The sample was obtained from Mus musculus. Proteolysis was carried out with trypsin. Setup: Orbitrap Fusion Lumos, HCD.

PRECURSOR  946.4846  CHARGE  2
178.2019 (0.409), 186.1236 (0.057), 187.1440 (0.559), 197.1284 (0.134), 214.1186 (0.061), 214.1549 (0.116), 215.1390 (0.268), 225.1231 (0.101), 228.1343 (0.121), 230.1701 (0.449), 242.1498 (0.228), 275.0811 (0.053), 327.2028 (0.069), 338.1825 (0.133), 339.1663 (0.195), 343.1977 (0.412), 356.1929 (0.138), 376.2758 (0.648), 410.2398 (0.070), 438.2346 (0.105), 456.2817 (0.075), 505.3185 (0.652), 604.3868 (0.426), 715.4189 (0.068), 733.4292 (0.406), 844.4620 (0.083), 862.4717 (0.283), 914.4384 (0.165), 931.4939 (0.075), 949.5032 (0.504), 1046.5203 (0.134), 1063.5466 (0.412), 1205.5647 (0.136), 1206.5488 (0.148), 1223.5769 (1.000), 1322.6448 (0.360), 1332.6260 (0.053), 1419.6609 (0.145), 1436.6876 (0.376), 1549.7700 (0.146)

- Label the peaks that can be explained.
  186.1236: int(NV-CO) | 187.1440: a2+ | 197.1284: b2-H2O+ | 214.1186: int(NV) | 214.1549: int(IQ-CO) | 215.1390: b2+ | 228.1343: int(LN) | 230.1701: whole tag | 242.1498: int(IQ) | 275.0811: int(C[Carbamidomethyl]N) | 327.2028: int(LNV) | 343.1977: b3+ | 356.1929: int(QLN) | 376.2758: y1+ | 456.2817: b4+ | 505.3185: y2+ | 604.3868: y3+ | 715.4189: y4-H2O+ | 733.4292: y4+ | 844.4620: y5-H2O+ | 862.4717: y5+ | 931.4939: y6-H2O+ | 949.5032: y6+ | 1046.5203: y7-NH3+ | 1063.5466: y7+ | 1205.5647: y8-H2O+ | 1206.5488: y8-NH3+ | 1223.5769: y8+ | 1322.6448: y9+ | 1419.6609: y10-NH3+ | 1436.6876: y10+ | 1549.7700: y11+

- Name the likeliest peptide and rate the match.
  #1 TIQLNVC[Carbamidomethyl]NSEEVEK[TMT6plex], probability 99%

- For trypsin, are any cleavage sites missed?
  None.

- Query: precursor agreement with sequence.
  Taking 946.4853 as the calculated m/z, the error equals -0.7 ppm.

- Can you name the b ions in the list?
  b2, b3 and b4.

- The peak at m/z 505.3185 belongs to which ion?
  That peak, m/z 505.3185, is y2+: the last 2 residues (EK), charge 1+.